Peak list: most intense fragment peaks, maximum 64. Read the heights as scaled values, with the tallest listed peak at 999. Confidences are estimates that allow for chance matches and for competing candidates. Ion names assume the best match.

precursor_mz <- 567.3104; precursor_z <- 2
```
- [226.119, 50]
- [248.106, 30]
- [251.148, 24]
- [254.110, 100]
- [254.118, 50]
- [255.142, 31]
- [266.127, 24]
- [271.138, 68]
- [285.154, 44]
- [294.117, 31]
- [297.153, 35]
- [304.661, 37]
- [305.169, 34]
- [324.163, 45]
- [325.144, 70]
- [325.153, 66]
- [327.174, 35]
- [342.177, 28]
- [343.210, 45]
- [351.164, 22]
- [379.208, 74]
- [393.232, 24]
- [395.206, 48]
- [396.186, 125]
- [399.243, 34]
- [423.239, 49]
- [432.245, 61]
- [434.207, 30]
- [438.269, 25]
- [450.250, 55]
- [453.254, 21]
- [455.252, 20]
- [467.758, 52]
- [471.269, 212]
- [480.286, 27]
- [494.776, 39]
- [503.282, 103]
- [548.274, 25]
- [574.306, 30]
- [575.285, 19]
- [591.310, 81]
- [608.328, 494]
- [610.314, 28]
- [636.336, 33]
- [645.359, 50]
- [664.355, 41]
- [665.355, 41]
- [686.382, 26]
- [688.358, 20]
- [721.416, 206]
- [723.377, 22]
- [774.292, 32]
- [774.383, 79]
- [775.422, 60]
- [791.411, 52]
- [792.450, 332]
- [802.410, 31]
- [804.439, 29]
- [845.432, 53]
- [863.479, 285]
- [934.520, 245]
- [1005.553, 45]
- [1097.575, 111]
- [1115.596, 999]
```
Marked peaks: 608.328: y5 | 792.450: y7 | 863.479: y8 | 934.520: y9 | 471.269: y4 | 721.416: y6 | 396.186: b5-NH3 | 503.282: y10 2+ | 254.110: b3-NH3 | 591.310: y5-NH3 | 774.383: b8-NH3 | 379.208: internal-LHQ | 271.138: b3 | 325.153: b4-NH3 | 432.245: y8 2+ | 775.422: y7-NH3 | 845.432: b9-NH3 | 467.758: y9 2+ | 791.411: b8 | 645.359: b7-H2O | 395.206: b5-H2O | 343.210: y3 | 1005.553: y10 | 324.163: b4-H2O | 285.154: internal-AAAA | 494.776: y10-NH3 2+ | 297.153: internal-QAP | 255.142: y2-NH3 | 342.177: b4 | 266.127: internal-HQ | 251.148: internal-LH | 453.254: y4-H2O
Possible identities: {"QAAAALHQAPR": "confident, 99%"}
Monoisotopic mass: 1132.6101 Da
Precursor error: -3.4 ppm
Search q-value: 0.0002

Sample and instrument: Material from Caulobacter vibrioides NA1000 was analysed. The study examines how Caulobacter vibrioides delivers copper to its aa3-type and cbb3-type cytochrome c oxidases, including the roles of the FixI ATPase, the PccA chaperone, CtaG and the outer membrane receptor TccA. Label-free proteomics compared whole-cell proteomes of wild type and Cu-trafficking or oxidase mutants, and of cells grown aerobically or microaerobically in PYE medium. Sample conditions: strain: NA1000; material: whole cells. Proteolytic enzyme: trypsin. For these measurements the instrument was timsTOF Pro.